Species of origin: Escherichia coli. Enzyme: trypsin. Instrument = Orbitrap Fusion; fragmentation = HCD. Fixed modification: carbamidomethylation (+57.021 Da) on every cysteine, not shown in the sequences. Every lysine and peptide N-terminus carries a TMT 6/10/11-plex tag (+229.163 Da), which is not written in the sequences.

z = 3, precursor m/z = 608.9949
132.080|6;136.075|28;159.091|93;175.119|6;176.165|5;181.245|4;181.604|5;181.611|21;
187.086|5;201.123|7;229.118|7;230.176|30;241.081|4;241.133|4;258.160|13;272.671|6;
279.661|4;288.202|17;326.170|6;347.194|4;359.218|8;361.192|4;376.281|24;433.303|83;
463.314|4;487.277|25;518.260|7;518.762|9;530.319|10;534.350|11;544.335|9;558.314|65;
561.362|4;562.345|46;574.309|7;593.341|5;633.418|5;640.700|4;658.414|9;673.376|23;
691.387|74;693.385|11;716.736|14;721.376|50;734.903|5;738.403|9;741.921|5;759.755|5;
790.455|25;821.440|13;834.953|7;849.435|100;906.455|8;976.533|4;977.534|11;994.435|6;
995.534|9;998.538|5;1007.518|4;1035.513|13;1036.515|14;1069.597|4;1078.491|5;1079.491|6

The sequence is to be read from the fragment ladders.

Precursor (3+) at m/z 608.9949: neutral mass 1823.963 Da.

y series, reading in from the C-terminus, initial value water plus a proton (19.018):
y1 376.281: +357.263 = K(+229.16)
y2 433.303: +57.022 = G
y3 562.345: +129.042 = E
y4 691.387: +129.042 = E
y5 790.455: +99.068 = V
y6 976.533: +186.078 = W
From the end of the y ladder to the whole peptide (MH+): 848.44 = an unresolved gap

Here is the b series, read from the N-terminus and starting from a proton (1.007):
b1 359.218: +358.211 = E with the terminal +229.16
b2 487.277: +128.059 = Q
b3 558.314: +71.037 = A
b4 721.376: +163.062 = Y
b5 849.435: +128.059 = Q
b6 1035.513: +186.078 = W

Assigned peptide EQAYQWVEEGK, theoretical mass 1823.946 Da.

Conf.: 99%
Peak assignments:
136.075: Y immonium
159.091: W immonium
272.671: y3-H2O(2+)
359.218: b1
376.281: y1
433.303: y2
487.277: b2
530.319: a3
544.335: y3-H2O
558.314: b3
562.345: y3
673.376: y4-H2O
691.387: y4
693.385: a4
721.376: b4
790.455: y5
821.440: a5
849.435: b5
976.533: y6
1007.518: a6
1035.513: b6
1036.515: b6 isotope